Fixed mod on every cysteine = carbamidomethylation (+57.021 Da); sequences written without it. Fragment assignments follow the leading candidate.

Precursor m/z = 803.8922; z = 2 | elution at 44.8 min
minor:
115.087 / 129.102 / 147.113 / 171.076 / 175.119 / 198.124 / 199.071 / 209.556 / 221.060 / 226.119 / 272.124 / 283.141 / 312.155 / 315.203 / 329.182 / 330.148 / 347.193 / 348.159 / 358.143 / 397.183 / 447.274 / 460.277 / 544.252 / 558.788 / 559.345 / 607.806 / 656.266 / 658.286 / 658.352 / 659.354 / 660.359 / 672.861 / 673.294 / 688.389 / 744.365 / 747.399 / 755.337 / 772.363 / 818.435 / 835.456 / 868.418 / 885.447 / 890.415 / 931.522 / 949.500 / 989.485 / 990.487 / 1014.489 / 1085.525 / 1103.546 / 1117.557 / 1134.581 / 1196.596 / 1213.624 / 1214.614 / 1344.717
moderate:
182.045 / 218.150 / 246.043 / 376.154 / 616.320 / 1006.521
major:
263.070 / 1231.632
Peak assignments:
mz,ion
147.113,y1
218.150,y2
347.193,y3
460.277,y4
559.345,y5
688.389,y6
835.456,y7
949.500,y8
1006.521,y9
1134.581,y10
1231.632,y11
616.320,y11^2+
1344.717,y12
672.861,y12^2+
263.070,b2
376.154,b3
658.286,b6
129.102,y1-18
329.182,y3-18
818.435,y7-17
989.485,y9-17
1117.557,y10-17
558.788,y10-18^2+
1213.624,y11-18
1214.614,y11-17
607.806,y11-17^2+
199.071,b2-64
312.155,b3-64
358.143,b3-18
1196.596,b11-64
348.159,a3
198.124,int. PQ-28
226.119,int. PQ
283.141,int. PQG
397.183,int. PQGN
544.252,int. PQGNF
673.294,int. PQGNFE
990.487,y9-17 13C
Possible peptides:
  DM[+15.9949]LPQGNFEVIEAK - firm, 99%
Mods: oxidation on M2
Chemical formula: C70H111N17O24S
Theoretical neutral mass: 1605.7709 Da
Mass error: -0.6 ppm
Backbone bonds with an ion: 12 of 13
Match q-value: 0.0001
Protein: CheY subfamily (slr2024, P73243)
Observed mass: 1605.770 Da
Order not fixed by the main ion series: D1-M2

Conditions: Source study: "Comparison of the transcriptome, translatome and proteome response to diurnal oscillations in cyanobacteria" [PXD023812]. Taxon: Synechocystis sp. PCC 6803 substr. GT-I. Sample conditions: strain: PCC 6803 substrain GT-I; material: cells; medium: BG-11; setting: turbidostat photobioreactor, artificial day-night light regime, 7% CO2. Peptides were produced with trypsin as the protease. For these measurements the instrument was Q Exactive HF and fragmentation was done by HCD.